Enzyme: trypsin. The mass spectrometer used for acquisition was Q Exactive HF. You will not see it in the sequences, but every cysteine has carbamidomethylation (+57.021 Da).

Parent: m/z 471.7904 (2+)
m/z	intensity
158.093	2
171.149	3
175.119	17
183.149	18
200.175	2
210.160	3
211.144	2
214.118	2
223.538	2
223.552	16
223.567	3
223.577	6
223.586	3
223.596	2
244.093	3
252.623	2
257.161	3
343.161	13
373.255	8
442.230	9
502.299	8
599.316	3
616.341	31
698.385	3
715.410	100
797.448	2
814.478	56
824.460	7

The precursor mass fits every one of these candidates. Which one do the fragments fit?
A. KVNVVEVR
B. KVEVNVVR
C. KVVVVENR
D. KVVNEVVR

Select D (KVVNEVVR).

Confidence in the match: 99%
Peak annotations: 158.093 (y1-NH3+), 175.119 (y1+), 200.175 (a2+), 210.160 (b2-H2O+), 211.144 (b2-NH3+), 214.118 (int(VN)), 244.093 (int(NE)), 257.161 (y2-NH3+), 343.161 (int(VNE)), 373.255 (y3+), 442.230 (int(VVNE)), 502.299 (y4+), 599.316 (y5-NH3+), 616.341 (y5+), 698.385 (y6-NH3+), 715.410 (y6+), 797.448 (y7-NH3+), 814.478 (y7+)